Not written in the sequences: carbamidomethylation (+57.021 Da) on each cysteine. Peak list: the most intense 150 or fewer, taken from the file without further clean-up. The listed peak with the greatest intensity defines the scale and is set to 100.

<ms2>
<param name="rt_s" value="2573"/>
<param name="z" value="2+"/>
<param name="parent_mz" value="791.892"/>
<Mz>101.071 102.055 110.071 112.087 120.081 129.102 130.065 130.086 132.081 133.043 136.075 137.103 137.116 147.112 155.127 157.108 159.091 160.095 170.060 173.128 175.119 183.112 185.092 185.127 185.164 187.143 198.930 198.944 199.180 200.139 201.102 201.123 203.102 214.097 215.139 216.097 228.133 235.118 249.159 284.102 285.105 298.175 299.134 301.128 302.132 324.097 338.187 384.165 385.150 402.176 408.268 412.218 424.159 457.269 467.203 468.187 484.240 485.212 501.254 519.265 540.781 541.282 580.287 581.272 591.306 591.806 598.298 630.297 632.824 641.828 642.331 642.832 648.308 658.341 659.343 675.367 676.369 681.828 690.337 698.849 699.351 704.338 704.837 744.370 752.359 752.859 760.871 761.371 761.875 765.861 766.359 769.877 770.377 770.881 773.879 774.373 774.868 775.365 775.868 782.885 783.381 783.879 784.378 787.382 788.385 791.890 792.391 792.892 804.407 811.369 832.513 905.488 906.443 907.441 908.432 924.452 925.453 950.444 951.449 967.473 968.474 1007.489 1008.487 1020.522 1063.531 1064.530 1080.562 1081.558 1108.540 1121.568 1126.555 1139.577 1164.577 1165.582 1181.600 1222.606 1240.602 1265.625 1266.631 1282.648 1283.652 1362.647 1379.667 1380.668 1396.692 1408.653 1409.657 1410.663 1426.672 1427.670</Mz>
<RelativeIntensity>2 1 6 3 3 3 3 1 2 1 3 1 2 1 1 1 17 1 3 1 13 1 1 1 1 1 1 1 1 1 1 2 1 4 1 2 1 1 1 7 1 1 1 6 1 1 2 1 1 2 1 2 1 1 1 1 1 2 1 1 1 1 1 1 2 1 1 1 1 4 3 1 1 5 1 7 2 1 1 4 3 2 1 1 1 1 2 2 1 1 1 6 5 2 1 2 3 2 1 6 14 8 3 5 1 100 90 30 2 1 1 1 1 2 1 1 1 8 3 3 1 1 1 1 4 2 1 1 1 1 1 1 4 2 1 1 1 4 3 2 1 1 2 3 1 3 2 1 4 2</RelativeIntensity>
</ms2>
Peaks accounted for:
- 791.890: precursor++
- 792.391: precursor++ 13C
- 792.892: precursor++ 13C2
- 159.091: Imm-W
- 783.381: precursor-NH3++
- 175.119: y1
- 950.444: y7-NH3
- 783.879: precursor-NH3++ 13C
- 284.102: b2-NH3
- 675.367: y5
- 301.128: b2
- 782.885: precursor-H2O++
- 658.341: y5-NH3
- 787.382: y6-NH3
- 1164.577: y9-NH3
- 1063.531: y8-NH3
- 1265.625: y10-NH3
- 698.849: y11++
- 641.828: y10++
- 136.075: Imm-Y
- 951.449: y7-NH3 13C
- 112.087: Imm-R-NH3
- 642.331: y10++ 13C
- 967.473: y7
- 1408.653: b11
- 699.351: y11++ 13C
- 784.378: precursor-NH3++ 13C2
- 1380.668: a11
- 1266.631: y10-NH3 13C
- 402.176: b3
- 1064.530: y8-NH3 13C
- 591.306: y9++
- 676.369: y5 13C
- 1409.657: b11 13C
- 1379.667: y11-NH3
- 804.407: y6
- 1282.648: y10
- 485.212: b4-H2O
- 1165.582: y9-NH3 13C
- 216.097: int. NT
- 788.385: y6-NH3 13C
- 1080.562: y8
- 501.254: int. GTWR
- 659.343: y5-NH3 13C
- 540.781: y8++
- 1181.600: y9
- 968.474: y7 13C
- 185.092: int. TT-H2O
- 1283.652: y10 13C
- 484.240: y7++
- 690.337: y11-NH3++
- 384.165: b3-H2O
- 160.095: Imm-W 13C
- 591.806: y9++ 13C
- 385.150: b3-NH3
- 187.143: int. TL-CO
- 541.282: y8++ 13C
- 1081.558: y8 13C
- 598.298: b5-H2O
- 1396.692: y11
- 203.102: int. TT
- 632.824: y10-H2O++
- 215.139: int. TL
- 642.832: y10++ 13C2
- 1410.663: b11 13C2
- 157.108: y1-H2O
- 285.105: b2-NH3 13C
- 102.055: Imm-E
- 302.132: b2 13C
Best match: WNTTLYEGTWRR
Certainty: near certain, 99%
Share of listed intensity explained: 77%
Backbone bonds with an ion: 8 of 11
Protein's organism: Homo sapiens
Neutral mass: 1581.769 Da
Residues whose order the peaks leave open: G8-R11

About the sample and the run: The sample under study is from Homo sapiens. Sample conditions: strain: HEK293; material: cells; extract: total proteome; method: SILAC labelling; fraction: 01. The peptides result from digestion with trypsin. These are HCD spectra.